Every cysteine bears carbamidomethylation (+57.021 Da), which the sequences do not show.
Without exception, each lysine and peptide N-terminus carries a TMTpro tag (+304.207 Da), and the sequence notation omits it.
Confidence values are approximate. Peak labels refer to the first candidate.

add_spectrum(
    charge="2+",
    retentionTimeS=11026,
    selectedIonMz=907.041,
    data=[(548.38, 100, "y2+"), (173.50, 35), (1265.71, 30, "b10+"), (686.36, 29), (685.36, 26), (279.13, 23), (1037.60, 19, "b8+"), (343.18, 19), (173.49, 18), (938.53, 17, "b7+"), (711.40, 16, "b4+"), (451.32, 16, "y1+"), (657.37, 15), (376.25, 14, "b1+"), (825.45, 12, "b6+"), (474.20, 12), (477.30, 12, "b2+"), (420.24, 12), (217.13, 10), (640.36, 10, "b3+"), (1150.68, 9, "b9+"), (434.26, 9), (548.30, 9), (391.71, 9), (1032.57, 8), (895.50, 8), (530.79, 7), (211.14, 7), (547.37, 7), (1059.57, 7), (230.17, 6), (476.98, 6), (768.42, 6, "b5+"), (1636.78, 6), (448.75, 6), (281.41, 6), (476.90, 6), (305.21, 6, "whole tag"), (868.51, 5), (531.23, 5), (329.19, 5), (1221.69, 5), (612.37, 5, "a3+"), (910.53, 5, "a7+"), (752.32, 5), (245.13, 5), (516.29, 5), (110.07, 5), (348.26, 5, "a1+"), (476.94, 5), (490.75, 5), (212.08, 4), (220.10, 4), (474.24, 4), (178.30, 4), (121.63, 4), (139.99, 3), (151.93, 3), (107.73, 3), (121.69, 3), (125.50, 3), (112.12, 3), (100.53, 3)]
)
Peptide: ATYAGGLVLDPK (confidence 99%)
Mods: only the fixed ones
Elemental formula: C71[13C]14H139N15[15N]4O23
Explained intensity: 42%
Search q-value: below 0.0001
Protein match: DNA polymerase alpha catalytic subunit (Pola1, P33609)
Position in protein: 841-852
Taxon: Mus musculus
Precursor neutral mass: 1812.067 Da
Stretches of unproven order: none
Probable second peptide in the scan: DAGHPLYPFNDPY [z=2] - 279.13: y2+ | 548.30: b3+ | 685.36: b4+ | 752.32: y6+ | 895.50: b6+

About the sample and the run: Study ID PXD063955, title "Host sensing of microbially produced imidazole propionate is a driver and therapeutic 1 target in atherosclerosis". The sample derives from Mus musculus. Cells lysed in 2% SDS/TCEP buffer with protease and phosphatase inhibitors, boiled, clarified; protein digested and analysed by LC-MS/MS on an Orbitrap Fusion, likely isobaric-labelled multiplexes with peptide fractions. Peptides were generated by digestion with trypsin. Tandem mass spectra were obtained on Orbitrap Fusion by means of HCD fragmentation.